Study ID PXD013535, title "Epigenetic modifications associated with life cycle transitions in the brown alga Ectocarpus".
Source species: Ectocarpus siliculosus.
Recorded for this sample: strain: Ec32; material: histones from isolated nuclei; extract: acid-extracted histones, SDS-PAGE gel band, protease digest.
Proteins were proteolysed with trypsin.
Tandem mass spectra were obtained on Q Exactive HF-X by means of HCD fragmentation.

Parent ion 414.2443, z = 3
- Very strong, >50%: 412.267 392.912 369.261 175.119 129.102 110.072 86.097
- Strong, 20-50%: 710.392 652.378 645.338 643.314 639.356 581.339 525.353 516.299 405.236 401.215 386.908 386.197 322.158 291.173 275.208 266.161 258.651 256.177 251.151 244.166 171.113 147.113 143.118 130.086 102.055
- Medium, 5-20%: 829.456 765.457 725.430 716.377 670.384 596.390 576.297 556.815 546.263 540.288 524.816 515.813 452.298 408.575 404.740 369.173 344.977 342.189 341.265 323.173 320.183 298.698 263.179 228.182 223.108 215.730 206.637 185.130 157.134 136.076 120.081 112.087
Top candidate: RVLM[Oxidation]EAIHKK
Estimated confidence: 99%
Alternatives: none in contention
PTMs: oxidation on M4 | Formula: C54H97N17O14S | Share of listed intensity explained: 64% | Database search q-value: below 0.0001 | From protein: Ribosomal protein L19 (Esi_0024_0173, D8LJA8) | Residues the ladder does not order: R1-V2
Fragment assignments:
* 369.261 = b3+
* 392.912 = prec-CH4SO+++
* 110.072 = imm(H)
* 129.102 = y1-H2O+
* 86.097 = imm(L/I)
* 412.267 = y3+
* 645.338 = b5+
* 266.161 = HK internal
* 652.378 = b6-CH4SO+
* 147.113 = y1+
* 516.299 = b4+
* 525.353 = y4+
* 102.055 = imm(E)
* 275.208 = y2+
* 258.651 = b4++
* 130.086 = y1-NH3+
* 256.177 = b2+
* 581.339 = b5-CH4SO+
* 251.151 = IH internal
* 452.298 = b4-CH4SO+
* 596.390 = y5+
* 157.134 = AI-CO internal
* 323.173 = b5++
* 725.430 = y6+
* 298.698 = y5++
* 341.265 = a3+
* 716.377 = b6+
* 112.087 = imm(R-NH3)
* 765.457 = b7-CH4SO+
* 120.081 = b2-NH3++
* 263.179 = y4++
* 206.637 = y3++
* 185.130 = AI internal
* 228.182 = a2+
* 829.456 = b7+